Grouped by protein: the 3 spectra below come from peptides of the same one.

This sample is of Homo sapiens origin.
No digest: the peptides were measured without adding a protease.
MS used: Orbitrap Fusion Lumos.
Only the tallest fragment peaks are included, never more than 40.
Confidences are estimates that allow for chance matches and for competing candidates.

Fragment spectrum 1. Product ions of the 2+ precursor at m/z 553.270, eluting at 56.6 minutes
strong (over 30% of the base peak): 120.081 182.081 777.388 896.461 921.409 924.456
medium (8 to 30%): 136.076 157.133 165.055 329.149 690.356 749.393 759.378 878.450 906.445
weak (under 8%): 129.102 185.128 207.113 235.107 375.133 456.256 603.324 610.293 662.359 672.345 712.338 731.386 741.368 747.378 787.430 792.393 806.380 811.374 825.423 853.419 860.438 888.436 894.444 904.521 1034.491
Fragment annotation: [(182.08, "y1 +Y"), (329.15, "y2 +F"), (806.38, "y6"), (921.41, "y7 +D"), (1034.49, "y8 +L"), (185.13, "b2 +AL"), (456.26, "b4 +DR"), (603.32, "b5 +F"), (690.36, "b6 +S"), (777.39, "b7 +S"), (924.46, "b8 +F"), (672.35, "b6-H2O"), (759.38, "b7-H2O"), (906.45, "b8-H2O"), (157.13, "a2"), (662.36, "a6"), (749.39, "a7"), (896.46, "a8"), (207.11, "FS-CO internal"), (235.11, "FS internal"), (120.08, "immonium F"), (136.08, "immonium Y")]
Peptide matches:
  ALDRFSSFY: very high

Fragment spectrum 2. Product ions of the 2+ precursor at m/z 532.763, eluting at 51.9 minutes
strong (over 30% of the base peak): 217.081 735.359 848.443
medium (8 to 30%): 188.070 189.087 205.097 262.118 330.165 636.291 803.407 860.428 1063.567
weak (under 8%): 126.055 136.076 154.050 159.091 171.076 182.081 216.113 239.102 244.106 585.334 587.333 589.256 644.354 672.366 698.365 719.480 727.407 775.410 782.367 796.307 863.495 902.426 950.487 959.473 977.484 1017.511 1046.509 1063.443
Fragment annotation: [(205.10, "y1 +W"), (262.12, "y2 +G"), (636.29, "y5 +RSM"), (735.36, "y6 +V"), (848.44, "y7 +L"), (977.48, "y8 +E"), (217.08, "b2 +SE"), (330.17, "b3 +L"), (585.33, "b5 +VR"), (672.37, "b6 +S"), (803.41, "b7 +M"), (860.43, "b8 +G"), (244.11, "y2-H2O"), (959.47, "y8-H2O"), (189.09, "a2"), (775.41, "a7"), (159.09, "immonium W")]
Peptide matches:
  SELVRSMGW: very high

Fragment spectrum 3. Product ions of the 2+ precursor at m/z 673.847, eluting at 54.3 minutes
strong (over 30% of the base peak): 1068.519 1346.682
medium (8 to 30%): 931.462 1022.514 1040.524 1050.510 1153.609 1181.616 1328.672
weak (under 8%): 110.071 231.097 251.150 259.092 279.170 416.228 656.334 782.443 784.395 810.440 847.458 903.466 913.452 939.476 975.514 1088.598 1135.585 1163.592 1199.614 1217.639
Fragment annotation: [(279.17, "y2 +LF"), (416.23, "y3 +H"), (847.46, "y6 +RQF"), (975.51, "y7 +Q"), (1088.60, "y8 +L"), (1217.64, "y9 +E"), (259.09, "b2 +EE"), (656.33, "b5 +LQR"), (784.40, "b6 +Q"), (931.46, "b7 +F"), (1068.52, "b8 +H"), (913.45, "b7-H2O"), (1050.51, "b8-H2O"), (1163.59, "b9-H2O"), (231.10, "a2"), (903.47, "a7"), (1040.52, "a8"), (1346.68, "precursor"), (251.15, "HL internal"), (110.07, "immonium H")]
Peptide matches:
  EELQRQFHLF: very high

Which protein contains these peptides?
Cullin-9 (CUL9, Q8IWT3).